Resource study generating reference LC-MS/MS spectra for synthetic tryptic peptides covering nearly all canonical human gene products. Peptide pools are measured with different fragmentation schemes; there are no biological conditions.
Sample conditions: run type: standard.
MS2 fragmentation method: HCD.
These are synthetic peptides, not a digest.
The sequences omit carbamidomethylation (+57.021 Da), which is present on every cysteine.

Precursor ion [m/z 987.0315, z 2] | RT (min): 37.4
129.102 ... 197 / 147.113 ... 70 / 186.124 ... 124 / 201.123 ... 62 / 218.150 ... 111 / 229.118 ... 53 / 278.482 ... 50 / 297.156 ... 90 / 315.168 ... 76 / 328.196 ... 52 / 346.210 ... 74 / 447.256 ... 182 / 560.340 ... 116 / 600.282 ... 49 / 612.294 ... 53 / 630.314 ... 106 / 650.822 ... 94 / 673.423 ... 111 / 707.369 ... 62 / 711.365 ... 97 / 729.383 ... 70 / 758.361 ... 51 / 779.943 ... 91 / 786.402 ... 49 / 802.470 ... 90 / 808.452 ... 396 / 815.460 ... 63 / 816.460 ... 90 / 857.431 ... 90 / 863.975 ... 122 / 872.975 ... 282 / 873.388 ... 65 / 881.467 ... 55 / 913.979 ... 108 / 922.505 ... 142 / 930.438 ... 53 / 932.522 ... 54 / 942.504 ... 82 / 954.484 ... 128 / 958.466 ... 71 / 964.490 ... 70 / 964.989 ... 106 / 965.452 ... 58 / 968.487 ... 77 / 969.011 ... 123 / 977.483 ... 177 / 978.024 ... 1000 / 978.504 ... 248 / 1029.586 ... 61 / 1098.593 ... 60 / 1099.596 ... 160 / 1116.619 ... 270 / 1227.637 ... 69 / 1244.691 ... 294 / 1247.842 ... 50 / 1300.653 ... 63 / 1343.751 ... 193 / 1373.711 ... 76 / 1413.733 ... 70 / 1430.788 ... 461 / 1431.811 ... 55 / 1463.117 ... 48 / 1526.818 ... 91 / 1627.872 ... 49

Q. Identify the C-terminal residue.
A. That is lysine (K).

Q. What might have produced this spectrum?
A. EVEGKSVQSNLELLTQAK
ID confidence: very high, 99%

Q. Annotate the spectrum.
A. 978.024 -> prec-18^2 | 1430.788 -> y13 | 808.452 -> y15^2 | 1244.691 -> y11 | 872.975 -> y16^2 | 1116.619 -> y10 | 978.504 -> prec-17^2 | 129.102 -> y1-18 | 1343.751 -> y12 | 447.256 -> y4 | 1099.596 -> y10-17 | 922.505 -> y17^2 | 186.124 -> internal GK | 863.975 -> y16-18^2 | 560.340 -> y5 | 218.150 -> y2 | 673.423 -> y6 | 913.979 -> b17^2 | 630.314 -> b6 | 711.365 -> b7-18 | 650.822 -> b12^2 | 1526.818 -> b14 | 779.943 -> y14^2 | 802.470 -> y7 | 297.156 -> internal EGK-18 | 857.431 -> b8 | 315.168 -> internal EGK | 346.210 -> y3 | 729.383 -> b7 | 147.113 -> y1 | 1413.733 -> b13 | 1227.637 -> y11-17 | 1300.653 -> b12 | 707.369 -> b13^2 | 201.123 -> a2 | 1029.586 -> y9 | 612.294 -> b6-18 | 229.118 -> b2 | 328.196 -> y3-18 | 1627.872 -> b15